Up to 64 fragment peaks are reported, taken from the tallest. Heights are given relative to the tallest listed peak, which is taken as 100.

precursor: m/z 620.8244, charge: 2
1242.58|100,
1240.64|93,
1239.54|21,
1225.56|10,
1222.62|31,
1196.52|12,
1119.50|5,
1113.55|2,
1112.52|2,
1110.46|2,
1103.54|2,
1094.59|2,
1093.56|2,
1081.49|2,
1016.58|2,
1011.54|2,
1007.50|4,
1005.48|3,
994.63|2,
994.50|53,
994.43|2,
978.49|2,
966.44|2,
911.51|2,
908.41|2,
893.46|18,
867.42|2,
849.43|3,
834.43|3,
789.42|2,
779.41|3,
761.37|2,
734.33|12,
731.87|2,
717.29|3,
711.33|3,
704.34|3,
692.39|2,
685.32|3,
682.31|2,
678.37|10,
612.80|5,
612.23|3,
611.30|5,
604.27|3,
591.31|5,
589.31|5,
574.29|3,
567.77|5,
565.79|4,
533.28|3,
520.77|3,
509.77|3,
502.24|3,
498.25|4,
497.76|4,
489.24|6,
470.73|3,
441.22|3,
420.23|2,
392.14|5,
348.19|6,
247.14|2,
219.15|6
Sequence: FVTNTTK[hydroxyisobutyryl]ESK
Reliability: 0.55
Other candidates: FVTNTTKESK[hydroxyisobutyryl] [0.30]
The fragments leave the site open.
From protein: Haloacid dehalogenase-like hydrolase domain-containing protein 2 (Hdhd2, Q3UGR5); Protein positions: 44-53; Precursor neutral mass: 1239.634 Da
Fragment annotation (top candidate): 219.15 = a(2), 247.14 = b(2), 348.19 = b(3), 489.24 = y(8)-NH3++, 497.76 = y(8)++, 678.37 = y(5), 779.41 = y(6), 893.46 = y(7), 994.50 = y(8), 1007.50 = b(8), 1093.56 = y(9), 1240.64 = prec

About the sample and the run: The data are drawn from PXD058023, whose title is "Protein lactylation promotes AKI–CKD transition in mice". The sample analysed here came from Mus musculus. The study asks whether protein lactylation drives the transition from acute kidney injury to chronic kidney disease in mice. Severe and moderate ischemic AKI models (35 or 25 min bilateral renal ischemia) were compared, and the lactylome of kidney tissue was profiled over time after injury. The sample: material: kidney. The peptides result from digestion with trypsin. Instrument | timsTOF Pro. Fragment m/z values are singly charged equivalents where a charge could be assigned, and as recorded otherwise.